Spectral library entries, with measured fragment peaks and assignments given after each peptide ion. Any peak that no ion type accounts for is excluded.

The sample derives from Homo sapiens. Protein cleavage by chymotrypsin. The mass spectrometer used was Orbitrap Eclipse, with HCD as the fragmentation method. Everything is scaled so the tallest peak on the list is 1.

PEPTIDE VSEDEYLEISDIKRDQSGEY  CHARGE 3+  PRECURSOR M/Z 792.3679
• 136.076 (0.16) [imm. Y]
• 159.113 (0.26) [a2]
• 187.108 (0.30) [b2]
• 189.087 (0.10) [int. SE-CO]
• 199.071 (0.08) [int. SE-H2O]
• 201.123 (0.10) [int. IS]
• 217.081 (0.10) [int. SE]
• 243.133 (0.09) [int. LE]
• 245.077 (0.11) [int. ED]
• 332.109 (0.14) [int. SED]
• 408.141 (0.15) [int. DEY]
• 461.152 (0.13) [int. SEDE]
• 770.369 (0.14) [y13(2+)]
• 770.873 (0.21) [y13(2+) iso1]
• 826.910 (0.25) [y14(2+)]
• 827.415 (0.36) [y14(2+) iso1]
• 854.366 (0.13) [y7]
• 908.442 (0.26) [y15(2+)]
• 908.943 (0.38) [y15(2+) iso1]
• 964.443 (0.10) [y8-H2O]
• 972.955 (0.24) [y16(2+)]
• 982.454 (0.17) [y8]
• 1021.463 (0.10) [y17-H2O(2+)]
• 1030.476 (0.40) [y17(2+)]
• 1085.988 (0.09) [y18-H2O(2+)]
• 1086.496 (0.16) [y18-NH3(2+)]
• 1095.000 (0.40) [y18(2+)]
• 1095.507 (0.68) [y18(2+) iso1]
• 1130.007 (0.10) [y19-NH3(2+)]
• 1138.513 (0.62) [y19(2+)]
• 1139.015 (1.00) [y19(2+) iso1]
• 1210.558 (0.13) [y10]
• 1297.603 (0.43) [y11]
• 1410.684 (0.27) [y12]
• 1539.727 (0.14) [y13]
• 1540.724 (0.20) [y13 iso1]
• 1652.805 (0.09) [y14]
Conf.: 99%

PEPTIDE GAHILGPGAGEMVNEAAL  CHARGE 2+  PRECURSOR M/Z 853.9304
• 226.118 (0.15) [int. PGA]
• 266.125 (0.51) [b3]
• 268.168 (0.18) [int. LGP]
• 283.140 (0.17) [int. GPGA]
• 315.129 (0.45) [int. NEA]
• 351.212 (0.16) [a4]
• 379.210 (0.45) [b4]
• 480.747 (0.24) [b11(2+)]
• 492.293 (0.51) [b5]
• 517.264 (0.15) [y5]
• 546.267 (0.22) [b12(2+)]
• 549.313 (0.43) [b6]
• 717.345 (0.35) [b15(2+)]
• 774.427 (0.29) [b9]
• 960.491 (0.73) [b11]
• 1091.523 (0.81) [b12]
• 1190.594 (1.00) [b13]
• 1504.733 (0.16) [b16]
Conf.: 99%